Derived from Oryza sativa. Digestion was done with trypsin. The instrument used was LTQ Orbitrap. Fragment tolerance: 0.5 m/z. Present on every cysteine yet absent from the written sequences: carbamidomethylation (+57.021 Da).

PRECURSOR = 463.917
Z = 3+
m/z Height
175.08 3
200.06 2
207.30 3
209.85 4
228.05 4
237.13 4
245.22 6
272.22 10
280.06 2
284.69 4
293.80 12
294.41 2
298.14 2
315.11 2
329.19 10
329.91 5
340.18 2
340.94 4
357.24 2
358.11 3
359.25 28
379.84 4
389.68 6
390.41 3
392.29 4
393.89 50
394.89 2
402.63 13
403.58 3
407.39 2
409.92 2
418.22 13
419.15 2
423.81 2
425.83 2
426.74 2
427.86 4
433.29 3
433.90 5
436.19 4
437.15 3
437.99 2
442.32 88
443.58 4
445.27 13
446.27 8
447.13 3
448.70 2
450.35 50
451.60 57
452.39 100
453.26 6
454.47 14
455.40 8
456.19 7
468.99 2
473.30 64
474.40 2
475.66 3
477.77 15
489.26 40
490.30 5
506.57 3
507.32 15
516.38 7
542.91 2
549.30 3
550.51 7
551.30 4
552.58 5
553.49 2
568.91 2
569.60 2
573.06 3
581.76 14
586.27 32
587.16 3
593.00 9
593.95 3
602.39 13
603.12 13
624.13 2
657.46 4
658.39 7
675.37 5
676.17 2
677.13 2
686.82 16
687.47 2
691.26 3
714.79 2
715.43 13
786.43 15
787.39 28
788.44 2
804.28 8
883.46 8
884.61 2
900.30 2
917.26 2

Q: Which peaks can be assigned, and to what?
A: 175.08 = y1 +R | 272.22 = y2 +P | 359.25 = y3 +S | 473.30 = y4 +N | 586.27 = y5 +L | 715.43 = y6 +E | 786.43 = y7 +A | 393.89 = y7^2 | 883.46 = y8 +P | 442.32 = y8^2 | 477.77 = y9^2 +A | 581.76 = y11^2 +AH | 436.19 = b4 | 507.32 = b5 +A | 675.37 = b7 +PA | 402.63 = b8^2 +E | 418.22 = b4-H2O | 489.26 = b5-H2O | 329.19 = b7-H2O^2 | 787.39 = b8-NH3 | 450.35 = b9-H2O^2 | 293.80 = b6-H2O^2 or y5^2 | 419.15 = b4-H2O+i | 474.40 = y4+i | 587.16 = y5+i | 676.17 = b7+i | 788.44 = b8-NH3+i | 884.61 = y8+i

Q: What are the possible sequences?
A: QVAHAPAELNSPR, near certain, 99%

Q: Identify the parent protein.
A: Os04g0679400 protein (Os04g0679400, A3AYP1), residues 8 to 20; the same sequence is also encoded elsewhere (other genes: 1).

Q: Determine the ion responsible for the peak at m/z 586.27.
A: That peak, m/z 586.27, is y5: the last 5 residues (LNSPR), charge 1+.